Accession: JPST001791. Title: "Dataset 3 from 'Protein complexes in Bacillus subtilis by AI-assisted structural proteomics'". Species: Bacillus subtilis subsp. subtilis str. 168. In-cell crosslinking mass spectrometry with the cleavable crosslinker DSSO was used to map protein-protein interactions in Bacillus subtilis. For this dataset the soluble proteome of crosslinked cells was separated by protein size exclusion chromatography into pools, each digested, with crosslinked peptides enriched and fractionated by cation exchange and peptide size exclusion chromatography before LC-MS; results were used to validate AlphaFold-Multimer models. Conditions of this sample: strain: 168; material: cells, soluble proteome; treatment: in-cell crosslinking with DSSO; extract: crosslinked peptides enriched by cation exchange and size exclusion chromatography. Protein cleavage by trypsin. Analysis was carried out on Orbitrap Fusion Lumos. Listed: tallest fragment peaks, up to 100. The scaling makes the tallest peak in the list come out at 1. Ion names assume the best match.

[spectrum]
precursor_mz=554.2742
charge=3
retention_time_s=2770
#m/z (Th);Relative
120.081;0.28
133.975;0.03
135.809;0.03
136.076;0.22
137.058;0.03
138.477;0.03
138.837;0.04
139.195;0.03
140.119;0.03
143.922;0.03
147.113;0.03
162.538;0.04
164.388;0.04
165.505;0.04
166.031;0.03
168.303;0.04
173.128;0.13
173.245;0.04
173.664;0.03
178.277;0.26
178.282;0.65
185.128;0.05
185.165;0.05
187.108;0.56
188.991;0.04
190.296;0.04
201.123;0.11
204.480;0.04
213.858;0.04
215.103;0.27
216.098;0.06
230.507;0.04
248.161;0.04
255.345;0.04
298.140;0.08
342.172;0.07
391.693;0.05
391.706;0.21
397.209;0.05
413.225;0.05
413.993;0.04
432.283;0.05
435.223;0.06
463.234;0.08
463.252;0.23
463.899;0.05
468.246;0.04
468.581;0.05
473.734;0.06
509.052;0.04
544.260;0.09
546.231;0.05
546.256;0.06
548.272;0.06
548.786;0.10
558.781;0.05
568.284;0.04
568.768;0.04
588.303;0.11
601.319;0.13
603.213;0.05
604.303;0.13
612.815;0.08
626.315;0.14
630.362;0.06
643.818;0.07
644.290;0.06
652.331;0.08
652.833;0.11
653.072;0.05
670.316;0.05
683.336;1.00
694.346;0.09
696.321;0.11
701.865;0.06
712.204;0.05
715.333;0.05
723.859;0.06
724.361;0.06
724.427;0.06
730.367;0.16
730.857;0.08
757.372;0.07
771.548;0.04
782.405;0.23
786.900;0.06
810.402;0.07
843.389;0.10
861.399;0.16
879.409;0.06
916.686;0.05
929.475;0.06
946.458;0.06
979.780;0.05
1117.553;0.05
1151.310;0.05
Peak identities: y6 at 683.336, a2 at 187.108, immonium F at 120.081, b2 at 215.103, y4 at 463.252, y7 at 782.405, immonium Y at 136.076, y7^2 at 391.706, b8-H2O at 861.399, y5 at 626.315, internal-VT-CO at 173.128, internal-VT at 201.123, b5 at 544.260, b3-H2O at 298.140, y6^2 at 342.172, y13^2 iso1 at 724.361, internal-SQ at 216.098, internal-STFV at 435.223, precursor-H2O^3 at 548.272, y13^2 at 723.859, y8 at 929.475, b8 at 879.409, b4-H2O at 397.209, y10 at 1117.553, y2 at 248.161, y1 at 147.113
Putative IDs:
  DVTVESTFVGYSQTK [99%]
Modified residues: none | Formula: C73H113N17O27 | Calculated monoisotopic mass: 1659.7992 Da | Mass error: +1.0 ppm | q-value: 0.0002 | Protein: Alanine--tRNA ligase (alaS, O34526) | Location: 452-466 | Observed mass: 1659.801 Da